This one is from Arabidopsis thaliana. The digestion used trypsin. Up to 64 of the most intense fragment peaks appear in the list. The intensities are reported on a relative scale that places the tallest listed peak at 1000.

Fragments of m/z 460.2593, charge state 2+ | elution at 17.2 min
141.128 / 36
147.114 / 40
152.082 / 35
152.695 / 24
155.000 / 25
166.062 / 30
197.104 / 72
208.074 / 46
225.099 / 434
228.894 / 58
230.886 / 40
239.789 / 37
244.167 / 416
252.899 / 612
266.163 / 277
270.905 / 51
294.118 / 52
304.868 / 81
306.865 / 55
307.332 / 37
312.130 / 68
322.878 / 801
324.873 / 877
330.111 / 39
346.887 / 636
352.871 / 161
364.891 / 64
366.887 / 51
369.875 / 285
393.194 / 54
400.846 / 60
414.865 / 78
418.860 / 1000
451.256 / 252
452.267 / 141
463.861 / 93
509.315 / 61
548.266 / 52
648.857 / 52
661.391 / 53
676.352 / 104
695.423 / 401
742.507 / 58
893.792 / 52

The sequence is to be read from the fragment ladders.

The precursor has m/z 460.2593 and charge 2+, which gives a neutral mass of 918.504 Da.

y series (read from the C-terminus; start 19.018, water plus a proton):
y1 147.114: +128.096 = K
y2 244.167: +97.053 = P
y4 509.315: +265.148 = a mass that would fit H + K
y6 695.423: +186.108 = a mass that would fit S + V
Difference between MH+ and the last y ion: 224.09 = a mass that would fit H + S

Series: b; read from: N-terminus; start: a proton (1.007):
b2 225.099: +224.092 = a mass that would fit H + S
b3 312.130: +87.031 = S
b5 548.266: +236.136 = a mass that would fit H + V
b6 676.352: +128.086 = K
Gap between the last b ion and the whole peptide (MH+, less water): 225.15 = a mass that would fit K + P

Joining the ladders at b 312.130 and y 509.315: 99.07 = V
Joining the ladders at b 548.266 and y 509.315: 137.06 = H

The steps fix [224.092 Da]SVHKPK, where a mass stands for residues that they leave open.

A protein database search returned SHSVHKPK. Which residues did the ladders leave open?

The gap of 224.092 is SH, calculated 224.091.
The whole peptide comes to 918.504 Da, against 918.504 measured.

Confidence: very high
Fragment assignments:
| m/z | ion |
|---|---|
| 147.114 | y1 |
| 197.104 | a2 |
| 225.099 | b2 |
| 244.167 | y2 |
| 294.118 | b3-H2O |
| 312.130 | b3 |
| 393.194 | b4-H2O |
| 451.256 | prec-H2O^2 |
| 452.267 | int SVHK |
| 509.315 | y4 |
| 548.266 | b5 |
| 676.352 | b6 |
| 695.423 | y6 |